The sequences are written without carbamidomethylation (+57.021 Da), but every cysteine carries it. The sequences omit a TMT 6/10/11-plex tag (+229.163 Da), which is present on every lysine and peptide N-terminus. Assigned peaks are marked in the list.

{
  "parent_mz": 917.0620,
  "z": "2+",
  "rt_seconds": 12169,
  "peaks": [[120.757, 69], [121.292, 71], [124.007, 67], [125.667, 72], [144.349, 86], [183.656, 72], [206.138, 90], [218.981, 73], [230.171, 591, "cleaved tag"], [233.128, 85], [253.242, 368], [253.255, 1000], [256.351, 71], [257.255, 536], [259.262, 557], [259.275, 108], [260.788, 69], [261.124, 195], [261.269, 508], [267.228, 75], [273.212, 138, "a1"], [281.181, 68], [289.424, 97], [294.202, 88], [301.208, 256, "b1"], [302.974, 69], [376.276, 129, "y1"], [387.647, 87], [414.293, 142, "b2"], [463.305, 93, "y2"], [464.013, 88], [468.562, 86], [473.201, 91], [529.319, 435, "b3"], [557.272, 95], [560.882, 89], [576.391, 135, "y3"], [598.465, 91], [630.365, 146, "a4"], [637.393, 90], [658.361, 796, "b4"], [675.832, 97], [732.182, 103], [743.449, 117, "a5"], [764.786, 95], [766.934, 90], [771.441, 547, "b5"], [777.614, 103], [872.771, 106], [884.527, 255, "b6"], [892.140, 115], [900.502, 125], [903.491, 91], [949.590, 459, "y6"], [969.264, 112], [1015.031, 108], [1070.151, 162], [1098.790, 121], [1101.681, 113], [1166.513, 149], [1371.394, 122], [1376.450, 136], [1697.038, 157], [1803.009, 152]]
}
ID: ALDEILPYLLSK
Reliability: 99%
PTMs: only the fixed ones | Formula: C81[13C]8H147N15[15N]2O23 | Theoretical neutral mass: 1832.1065 Da | Precursor mass error: +1.6 ppm | Explained intensity: 36% | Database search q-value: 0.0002 | Source protein: Stalled ribosome sensor GCN1-like HEAT repeats region domain-containing protein (MGAL_10B057936, A0A8B6CHQ8) | Position in protein: 419-430 | Protein's organism: Mytilus galloprovincialis | Observed mass: 1832.109 Da | Order not shown by the fragments: P7-L9

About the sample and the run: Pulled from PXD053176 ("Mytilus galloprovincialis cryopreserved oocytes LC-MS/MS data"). The sample was sourced from Mytilus galloprovincialis. The sample: material: oocytes; multiplexed conditions: seawater control, DMSO 1.5 M, ethylene glycol 1.5 M, each cryoprotectant with flash freezing or monitored slow freezing; fraction: 7. Digestion enzyme: trypsin. Run on LTQ Orbitrap Elite.